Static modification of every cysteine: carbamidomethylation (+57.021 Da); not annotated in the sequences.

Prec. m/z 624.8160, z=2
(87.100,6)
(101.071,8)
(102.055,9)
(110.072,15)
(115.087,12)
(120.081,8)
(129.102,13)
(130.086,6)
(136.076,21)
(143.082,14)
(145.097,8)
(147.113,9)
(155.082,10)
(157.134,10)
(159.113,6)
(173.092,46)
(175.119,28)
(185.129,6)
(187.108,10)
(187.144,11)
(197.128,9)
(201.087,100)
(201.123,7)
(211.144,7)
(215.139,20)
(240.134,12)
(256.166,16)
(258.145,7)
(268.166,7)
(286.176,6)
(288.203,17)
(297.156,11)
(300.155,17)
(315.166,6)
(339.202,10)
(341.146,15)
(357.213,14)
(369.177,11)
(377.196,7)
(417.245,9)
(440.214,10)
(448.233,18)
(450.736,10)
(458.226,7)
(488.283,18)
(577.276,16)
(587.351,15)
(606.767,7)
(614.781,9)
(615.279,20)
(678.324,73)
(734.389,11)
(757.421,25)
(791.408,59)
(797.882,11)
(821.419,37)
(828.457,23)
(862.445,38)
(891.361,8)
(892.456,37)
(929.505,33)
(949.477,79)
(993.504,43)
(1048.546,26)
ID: AEVSAITEAAMR
Confidence in the match: 99%
Elemental formula: C51H89N15O19S
Monoisotopic mass: 1247.6180 Da
Error: -0.4 ppm
Species: Cupriavidus necator
Observed mass: 1247.617 Da
Stretches of unproven order: A1-E2, A10-M11
Peak annotations: immonium E 102.055; AI-CO internal 157.134; VS-CO internal 159.113; a2 173.092; y1 175.119; AI internal 185.129; VS internal 187.108; IT-CO internal 187.144; IT-H2O internal 197.128; b2 201.087; IT internal 215.139; VSA-H2O internal 240.134; VSA internal 258.145; AIT-H2O internal 268.166; AIT internal 286.176; b3 300.155; b4-H2O 369.177; y3 377.196; b5-H2O 440.214; y4 448.233; b5 458.226; y5 577.276; y6 678.324; y7 791.408; y8 862.445; y9 949.477; y10 1048.546
Probable second peptide in the scan: AAITASM[+15.9949]VAELR (2+, m/z 624.83): b2 143.082; b3 256.166; y2 288.203; b4 357.213; y3 417.245; y4 488.283; y5 587.351; y6 734.389; y7 821.419; y8 892.456; y9 993.504

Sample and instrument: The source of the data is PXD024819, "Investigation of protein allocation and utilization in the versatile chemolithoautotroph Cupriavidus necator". Taxon: Cupriavidus necator H16. Sample conditions: strain: H16 (DSM 428); genome: GCA_000009285.2; material: whole cells; setting: chemostat steady state; medium: minimal medium, ammonium limitation (fructose carbon source); dilution rate: 0.20 per hour. The proteins underwent trypsin digestion. Acquired on Q Exactive HF with HCD.